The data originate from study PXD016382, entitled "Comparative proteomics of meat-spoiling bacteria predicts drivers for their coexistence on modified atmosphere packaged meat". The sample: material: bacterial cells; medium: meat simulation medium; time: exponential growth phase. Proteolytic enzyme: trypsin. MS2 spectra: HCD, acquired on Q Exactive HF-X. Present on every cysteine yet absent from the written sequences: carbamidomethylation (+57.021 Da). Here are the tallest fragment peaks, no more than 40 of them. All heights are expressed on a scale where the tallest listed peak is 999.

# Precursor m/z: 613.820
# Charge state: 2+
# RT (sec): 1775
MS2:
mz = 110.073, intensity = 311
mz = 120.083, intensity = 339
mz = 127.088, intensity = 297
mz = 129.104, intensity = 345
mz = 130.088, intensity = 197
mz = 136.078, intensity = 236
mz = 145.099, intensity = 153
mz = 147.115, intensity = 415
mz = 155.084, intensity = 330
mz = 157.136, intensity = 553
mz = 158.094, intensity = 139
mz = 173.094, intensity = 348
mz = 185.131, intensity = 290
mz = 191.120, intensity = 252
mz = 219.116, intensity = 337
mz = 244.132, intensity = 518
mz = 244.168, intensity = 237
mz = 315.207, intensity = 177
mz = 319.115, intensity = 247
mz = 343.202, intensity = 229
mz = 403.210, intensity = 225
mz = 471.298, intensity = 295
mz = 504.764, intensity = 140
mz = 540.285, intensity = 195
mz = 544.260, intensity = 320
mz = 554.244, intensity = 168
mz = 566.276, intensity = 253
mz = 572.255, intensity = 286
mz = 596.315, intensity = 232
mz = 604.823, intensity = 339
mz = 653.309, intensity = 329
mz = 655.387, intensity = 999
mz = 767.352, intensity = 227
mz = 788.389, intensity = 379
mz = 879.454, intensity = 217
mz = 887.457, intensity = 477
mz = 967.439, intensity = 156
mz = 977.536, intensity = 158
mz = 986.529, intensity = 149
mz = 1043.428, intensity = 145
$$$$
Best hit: FAESHPSPNLK (firm, 99%)
Modified residues: none
Chemical formula: C55H83N15O17
Calculated mass: 1225.6091 Da
Intensity explained: 41%
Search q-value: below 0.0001
Species: Carnobacterium divergens
Stretches of unproven order: E3-H5, P6-S7, P8-N9
Peak identities: y6 (655.39), y1 (147.12), y1-H2O (129.10), Imm-F (120.08), b2 (219.12), a5 (544.26), Imm-H (110.07), y4 (471.30), b5 (572.26), a2 (191.12), y1-NH3 (130.09), y10++ (540.29), b5-H2O (554.24), b9 (967.44), y9++ (504.76)